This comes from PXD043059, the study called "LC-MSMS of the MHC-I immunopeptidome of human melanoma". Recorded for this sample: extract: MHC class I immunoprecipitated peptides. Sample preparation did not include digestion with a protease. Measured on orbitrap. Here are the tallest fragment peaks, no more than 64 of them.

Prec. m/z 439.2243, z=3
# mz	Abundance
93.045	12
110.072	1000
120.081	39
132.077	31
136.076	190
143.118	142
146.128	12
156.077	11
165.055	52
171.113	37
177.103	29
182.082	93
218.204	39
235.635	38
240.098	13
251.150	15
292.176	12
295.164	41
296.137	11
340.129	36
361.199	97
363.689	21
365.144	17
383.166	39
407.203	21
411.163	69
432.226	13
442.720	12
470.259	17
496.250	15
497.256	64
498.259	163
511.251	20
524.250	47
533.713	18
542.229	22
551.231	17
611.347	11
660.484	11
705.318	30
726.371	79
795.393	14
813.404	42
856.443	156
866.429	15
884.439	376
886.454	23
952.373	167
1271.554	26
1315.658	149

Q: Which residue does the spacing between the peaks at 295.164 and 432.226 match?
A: The spacing comes out at 137.062. That corresponds to histidine (H), residue mass 137.059.

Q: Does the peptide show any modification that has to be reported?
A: Negative.

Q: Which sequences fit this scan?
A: GFRHIDSAHLY (99%)

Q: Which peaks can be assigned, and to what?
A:
m/z 110.072: immonium H
m/z 120.081: immonium F
m/z 136.076: immonium Y
m/z 177.103: a2
m/z 182.082: y1
m/z 251.150: internal HI
m/z 295.164: y2
m/z 296.137: internal SAH
m/z 361.199: b3
m/z 363.689: b6(2+)
m/z 407.203: b7(2+)
m/z 411.163: internal DSAH
m/z 432.226: y3
m/z 442.720: b8(2+)
m/z 498.259: b4
m/z 511.251: b9(2+)
m/z 611.347: b5
m/z 705.318: y6
m/z 726.371: b6
m/z 795.393: b7-18
m/z 813.404: b7
m/z 856.443: a8
m/z 866.429: b8-18
m/z 884.439: b8
m/z 1315.658: precursor

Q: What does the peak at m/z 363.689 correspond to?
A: m/z 363.689, ion b6(2+), the first 6 residues (GFRHID), charge 2+.

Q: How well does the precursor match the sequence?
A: The error is +3.2 ppm, given a calculated m/z of 439.2229.

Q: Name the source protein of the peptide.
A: Aldo-keto reductase family 1 member C1 (AKR1C1, Q04828), residues 45 to 55; it is shared, with other genes numbering 1.